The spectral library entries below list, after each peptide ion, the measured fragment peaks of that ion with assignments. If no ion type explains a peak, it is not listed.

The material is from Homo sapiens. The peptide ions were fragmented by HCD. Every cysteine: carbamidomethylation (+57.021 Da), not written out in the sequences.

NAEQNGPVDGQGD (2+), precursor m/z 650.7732
134.045 53 y1
158.092 17 a2
169.061 18 b2-NH3
172.072 11 int. NG
173.056 39 y2-H2O
186.087 100 b2
191.066 69 y2
243.109 8 int. QN
301.114 76 y3-H2O
315.131 51 b3
358.135 36 y4-H2O
359.123 13 y4-NH3
443.190 19 b4
473.163 18 y5-H2O
474.150 41 y5-NH3
491.174 52 y5
540.208 10 b5-NH3
557.236 17 b5
597.228 18 b6-NH3
614.257 21 b6
670.273 9 y7-NH3
687.290 18 y7
744.314 44 y8
792.363 15 b8-H2O
793.348 38 b8-NH3
810.372 18 b8
858.363 12 y9
908.387 16 b9-NH3
Est. probability: 99%